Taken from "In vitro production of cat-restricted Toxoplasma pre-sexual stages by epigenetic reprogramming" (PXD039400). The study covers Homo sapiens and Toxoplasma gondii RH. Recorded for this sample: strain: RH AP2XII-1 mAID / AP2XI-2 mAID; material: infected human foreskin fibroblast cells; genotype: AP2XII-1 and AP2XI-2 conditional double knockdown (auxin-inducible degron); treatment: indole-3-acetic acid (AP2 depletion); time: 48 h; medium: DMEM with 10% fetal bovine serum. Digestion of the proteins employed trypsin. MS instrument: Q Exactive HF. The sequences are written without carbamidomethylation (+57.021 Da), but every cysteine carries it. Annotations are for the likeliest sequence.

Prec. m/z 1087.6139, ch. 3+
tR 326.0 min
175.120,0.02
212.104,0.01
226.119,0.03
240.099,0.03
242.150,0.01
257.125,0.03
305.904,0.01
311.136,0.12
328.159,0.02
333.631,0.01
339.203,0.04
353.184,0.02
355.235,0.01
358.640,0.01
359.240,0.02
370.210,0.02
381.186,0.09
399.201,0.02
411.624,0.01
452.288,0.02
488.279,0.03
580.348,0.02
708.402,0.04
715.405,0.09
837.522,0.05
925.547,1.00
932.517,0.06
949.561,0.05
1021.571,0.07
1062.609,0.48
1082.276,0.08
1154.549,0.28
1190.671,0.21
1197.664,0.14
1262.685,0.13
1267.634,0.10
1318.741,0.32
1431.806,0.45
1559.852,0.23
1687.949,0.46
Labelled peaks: y1 175.120; y3 359.240; y4 488.279; y6 715.405; y8 925.547; y9 1062.609; y10 1190.671; y11 1318.741; y12 1431.806; y13 1559.852; y14 1687.949; y17++ 1021.571; b2 257.125; b3 328.159; b4 399.201; y20-NH3++ 1197.664; b2-NH3 240.099; b3-NH3 311.136; b4-H2O 381.186; internal PQ 226.119; internal QL 242.150; internal PQL 339.203; internal QLL 355.235; internal LQQ 370.210; internal PQLL 452.288; internal PQLLQ 580.348; internal PQLLQQ 708.402
Potential peptides:
1) QQAAPQLLQQLQLLQQLQQHPLNIEAIR, probability 99%
Formula: C144H242N44O42 | Precursor mass error: +1.4 ppm | Explained intensity: 83% | Backbone bonds with an ion: 15 of 27 | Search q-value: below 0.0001 | Order not fixed by the main ion series: P5-L11, Q12-L14, P21-L22, N23-I24, A26-I27